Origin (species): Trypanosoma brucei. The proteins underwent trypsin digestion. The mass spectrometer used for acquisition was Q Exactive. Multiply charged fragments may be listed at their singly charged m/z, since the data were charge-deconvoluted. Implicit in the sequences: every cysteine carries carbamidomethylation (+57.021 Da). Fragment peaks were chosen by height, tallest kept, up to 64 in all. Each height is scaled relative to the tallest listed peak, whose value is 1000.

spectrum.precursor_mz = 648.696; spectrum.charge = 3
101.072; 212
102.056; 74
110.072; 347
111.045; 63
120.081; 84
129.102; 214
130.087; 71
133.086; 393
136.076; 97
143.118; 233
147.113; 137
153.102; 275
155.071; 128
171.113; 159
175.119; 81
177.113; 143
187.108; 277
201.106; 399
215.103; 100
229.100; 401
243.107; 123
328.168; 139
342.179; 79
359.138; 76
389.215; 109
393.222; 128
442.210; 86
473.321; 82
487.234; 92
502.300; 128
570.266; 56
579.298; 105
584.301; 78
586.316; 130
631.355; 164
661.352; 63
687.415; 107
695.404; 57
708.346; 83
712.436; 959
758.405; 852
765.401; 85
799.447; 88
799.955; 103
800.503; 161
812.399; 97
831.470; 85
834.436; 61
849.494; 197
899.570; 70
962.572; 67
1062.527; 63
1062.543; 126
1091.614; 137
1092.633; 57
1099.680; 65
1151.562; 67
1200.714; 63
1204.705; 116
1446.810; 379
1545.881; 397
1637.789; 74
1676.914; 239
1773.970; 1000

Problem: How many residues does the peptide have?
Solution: The peptide is 17 residues long.

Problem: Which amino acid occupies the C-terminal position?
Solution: Lysine (K)

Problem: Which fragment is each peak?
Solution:
147.113 → y1
389.215 → y3
502.300 → y4
712.436 → y6
849.494 → y7
962.572 → y8
1091.614 → y9
1204.705 → y10
1446.810 → y12
1545.881 → y13
1676.914 → y14
1773.970 → y15
171.113 → b2
129.102 → y1-H2O
130.087 → y1-NH3
695.404 → y6-NH3
153.102 → b2-H2O
143.118 → a2
201.106 → int(PM-CO)
229.100 → int(PM)
243.107 → int(NQ)
328.168 → int(PMV)
342.179 → int(VNQ)
442.210 → int(PMVN)
101.072 → Imm-Q
102.056 → Imm-E
110.072 → Imm-H

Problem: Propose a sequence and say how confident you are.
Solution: VAPMVNQIELHPLLNQK (near certain)